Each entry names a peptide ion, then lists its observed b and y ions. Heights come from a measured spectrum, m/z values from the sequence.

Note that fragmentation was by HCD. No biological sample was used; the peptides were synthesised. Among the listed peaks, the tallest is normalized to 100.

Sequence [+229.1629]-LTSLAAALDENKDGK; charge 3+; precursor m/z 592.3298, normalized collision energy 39
<pre>
picco 147.113: 10 = y1
picco 204.134: 19 = y2
picco 319.161: 14 = y3
picco 343.254: 24 = b1
picco 403.188: 1 = y7(2+)
picco 444.302: 18 = b2
picco 447.256: 13 = y4
picco 531.334: 83 = b3
picco 561.299: 15 = y5
picco 644.418: 100 = b4
picco 666.344: 2 = y13(2+)
picco 690.342: 12 = y6
picco 715.455: 100 = b5
picco 786.492: 51 = b6
picco 805.369: 26 = y7
picco 857.529: 19 = b7
picco 918.453: 11 = y8
picco 989.490: 7 = y9
picco 1060.527: 3 = y10
</pre>

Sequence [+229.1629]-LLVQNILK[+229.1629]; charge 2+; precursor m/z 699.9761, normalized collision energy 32
<pre>
picco 343.254: 96 = b1
picco 376.276: 74 = y1
picco 456.338: 100 = b2
picco 489.360: 66 = y2
picco 555.407: 84 = b3
picco 602.444: 24 = y3
picco 683.465: 46 = b4
picco 716.487: 54 = y4
picco 797.508: 39 = b5
picco 844.545: 79 = y5
picco 910.592: 43 = b6
picco 943.614: 63 = y6
picco 1023.676: 31 = b7
picco 1056.698: 61 = y7
</pre>

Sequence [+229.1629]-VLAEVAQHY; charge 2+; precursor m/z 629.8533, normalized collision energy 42
<pre>
picco 319.140: 23 = y2
picco 329.239: 21 = b1
picco 442.323: 22 = b2
picco 513.360: 28 = b3
picco 642.402: 100 = b4
picco 741.471: 45 = b5
picco 812.508: 28 = b6
picco 940.567: 6 = b7
</pre>

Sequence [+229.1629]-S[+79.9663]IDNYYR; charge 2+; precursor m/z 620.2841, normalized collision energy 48
<pre>
picco 175.119: 100 = y1
picco 338.182: 16 = y2
picco 397.169: 8 = b1
picco 501.246: 11 = y3
picco 615.289: 52 = y4
picco 625.280: 6 = b3
picco 730.315: 8 = y5
picco 739.323: 3 = b4
picco 843.400: 2 = y6
</pre>

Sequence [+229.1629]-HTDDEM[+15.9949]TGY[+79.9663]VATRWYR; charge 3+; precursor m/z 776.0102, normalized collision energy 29
<pre>
picco 175.119: 100 = y1
picco 338.182: 27 = y2
picco 340.685: 32 = y4(2+)
picco 349.669: 21 = b4(2+)
picco 367.229: 49 = b1
picco 391.209: 35 = y5(2+)
picco 414.190: 43 = b5(2+)
picco 426.727: 68 = y6(2+)
picco 468.277: 9 = b2
picco 476.262: 36 = y7(2+)
picco 487.708: 35 = b6(2+)
picco 524.262: 42 = y3
picco 583.304: 80 = b3
picco 626.287: 31 = y9(2+)
picco 676.811: 28 = y10(2+)
picco 688.257: 34 = b9(2+)
picco 698.331: 88 = b4
picco 750.329: 58 = y11(2+)
picco 814.850: 47 = y12(2+)
picco 827.373: 41 = b5
picco 852.448: 13 = y6
picco 872.363: 32 = y13(2+)
picco 901.885: 12 = b13(2+)
picco 980.401: 16 = y15(2+)
picco 994.924: 12 = b14(2+)
picco 1076.456: 28 = b15(2+)
</pre>

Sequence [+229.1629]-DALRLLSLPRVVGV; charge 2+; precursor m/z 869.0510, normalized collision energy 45
<pre>
picco 118.086: 4 = y1
picco 175.108: 22 = y2
picco 345.197: 100 = b1
picco 416.234: 55 = b2
picco 499.813: 23 = b7(2+)
picco 529.318: 44 = b3
picco 556.355: 18 = b8(2+)
picco 604.882: 17 = b9(2+)
picco 626.398: 33 = y6
picco 661.438: 5 = y12(2+)
picco 682.932: 14 = b10(2+)
picco 685.419: 18 = b4
picco 696.956: 38 = y13(2+)
picco 798.503: 13 = b5
picco 810.512: 5 = b13(2+)
picco 826.515: 25 = y8
picco 911.588: 8 = b6
picco 939.599: 24 = y9
picco 998.620: 14 = b7
picco 1052.683: 26 = y10
picco 1111.704: 14 = b8
picco 1208.784: 5 = y11
picco 1562.994: 8 = b12
</pre>

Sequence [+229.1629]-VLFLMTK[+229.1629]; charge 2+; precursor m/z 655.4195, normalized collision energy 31
<pre>
picco 329.239: 100 = b1
picco 376.276: 50 = y1
picco 442.323: 97 = b2
picco 477.323: 33 = y2
picco 589.391: 72 = b3
picco 608.364: 60 = y3
picco 702.475: 58 = b4
picco 721.448: 46 = y4
picco 833.516: 17 = b5
picco 868.516: 91 = y5
picco 934.563: 14 = b6
picco 981.600: 92 = y6
</pre>

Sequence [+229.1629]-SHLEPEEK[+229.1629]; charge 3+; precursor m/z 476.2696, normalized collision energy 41
<pre>
picco 227.634: 15 = b2(2+)
picco 284.176: 4 = b3(2+)
picco 317.202: 26 = b1
picco 376.276: 26 = y1
picco 454.261: 100 = b2
picco 505.318: 36 = y2
picco 567.345: 12 = b3
picco 634.361: 28 = y3
picco 696.388: 3 = b4
picco 731.414: 24 = y4
</pre>

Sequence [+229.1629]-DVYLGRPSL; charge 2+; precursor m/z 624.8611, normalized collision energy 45
<pre>
picco 132.102: 3 = y1
picco 219.134: 18 = y2
picco 316.187: 39 = y3
picco 345.197: 100 = b1
picco 444.266: 69 = b2
picco 467.271: 15 = b6(2+)
picco 472.288: 3 = y4
picco 515.798: 2 = b7(2+)
picco 529.309: 8 = y5
picco 559.314: 4 = b8(2+)
picco 607.329: 64 = b3
picco 642.393: 4 = y6
picco 720.413: 15 = b4
picco 777.434: 13 = b5
picco 805.457: 5 = y7
picco 904.525: 17 = y8
</pre>

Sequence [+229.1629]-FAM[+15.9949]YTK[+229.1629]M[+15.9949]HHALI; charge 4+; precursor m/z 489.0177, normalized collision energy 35
<pre>
picco 132.102: 33 = y1
picco 245.186: 15 = y2
picco 377.239: 25 = b1
picco 448.276: 100 = b2
picco 453.282: 6 = y4
picco 500.930: 9 = b8(3+)
picco 526.277: 9 = y11(3+)
picco 546.616: 66 = b9(3+)
picco 547.821: 7 = y7(2+)
picco 570.295: 46 = b10(3+)
picco 590.341: 3 = y5
picco 595.311: 35 = b3
picco 598.345: 14 = y8(2+)
picco 607.990: 4 = b11(3+)
picco 608.844: 12 = b6(2+)
picco 679.876: 6 = y9(2+)
picco 682.361: 9 = b7(2+)
picco 750.891: 27 = b8(2+)
picco 758.374: 4 = b4
</pre>

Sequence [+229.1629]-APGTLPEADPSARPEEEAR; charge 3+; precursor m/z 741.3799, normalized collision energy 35
<pre>
picco 175.119: 9 = y1
picco 246.156: 21 = y2
picco 301.207: 19 = b1
picco 375.199: 3 = y3
picco 455.282: 2 = b3
picco 504.241: 3 = y4
picco 556.329: 10 = b4
picco 571.283: 100 = y10(2+)
picco 669.413: 13 = b5
picco 730.337: 11 = y6
picco 777.363: 3 = y14(2+)
picco 895.509: 2 = b7
picco 924.470: 1 = b16(2+)
picco 961.466: 9 = y18(2+)
picco 988.992: 3 = b17(2+)
picco 1081.573: 22 = b9
picco 1141.560: 7 = y10
</pre>

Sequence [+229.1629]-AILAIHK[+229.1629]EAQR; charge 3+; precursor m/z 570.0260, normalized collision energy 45
<pre>
picco 175.119: 93 = y1
picco 301.207: 100 = b1
picco 303.178: 5 = y2
picco 374.215: 23 = y3
picco 414.291: 58 = b2
picco 503.257: 13 = y4
picco 527.375: 61 = b3
picco 591.351: 6 = y8(2+)
picco 598.413: 72 = b4
picco 647.893: 6 = y9(2+)
picco 667.932: 6 = b8(2+)
picco 704.435: 6 = y10(2+)
picco 711.497: 31 = b5
picco 848.556: 7 = b6
picco 860.515: 10 = y5
picco 997.574: 12 = y6
</pre>